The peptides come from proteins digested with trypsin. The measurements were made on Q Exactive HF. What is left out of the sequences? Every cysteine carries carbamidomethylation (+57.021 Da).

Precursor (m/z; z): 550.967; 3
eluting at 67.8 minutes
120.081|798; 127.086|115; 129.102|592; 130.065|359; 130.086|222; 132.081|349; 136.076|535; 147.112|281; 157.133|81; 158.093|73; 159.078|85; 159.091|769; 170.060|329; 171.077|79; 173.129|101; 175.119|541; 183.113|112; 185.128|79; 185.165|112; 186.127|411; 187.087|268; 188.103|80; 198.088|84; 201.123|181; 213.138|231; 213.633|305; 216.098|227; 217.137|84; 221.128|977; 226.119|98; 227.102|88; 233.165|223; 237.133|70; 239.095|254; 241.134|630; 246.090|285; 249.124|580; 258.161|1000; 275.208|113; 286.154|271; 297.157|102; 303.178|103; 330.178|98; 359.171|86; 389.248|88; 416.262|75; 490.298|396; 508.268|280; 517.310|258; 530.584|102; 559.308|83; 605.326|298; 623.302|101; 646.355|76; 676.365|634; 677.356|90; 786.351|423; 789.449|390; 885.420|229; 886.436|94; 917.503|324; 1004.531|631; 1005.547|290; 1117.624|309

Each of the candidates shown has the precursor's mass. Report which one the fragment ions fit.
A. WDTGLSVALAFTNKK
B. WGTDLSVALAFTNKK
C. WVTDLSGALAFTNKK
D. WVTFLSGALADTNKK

WVTFLSGALADTNKK, option D. For the b and y ions, the match counts are 4 for A, 4 for B, 5 for C and 12 for D.

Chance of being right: 99%
Peak assignments: 120.081 imm(F), 129.102 y1-18, 130.086 y1-17, 147.112 y1, 159.091 imm(W), 198.088 internal-SGA-18, 216.098 internal-SGA, 258.161 a2, 275.208 y2, 286.154 b2, 389.248 y3, 490.298 y4, 559.308 y11^2, 605.326 y5, 676.365 y6, 789.449 y7, 917.503 y9, 1004.531 y10, 1117.624 y11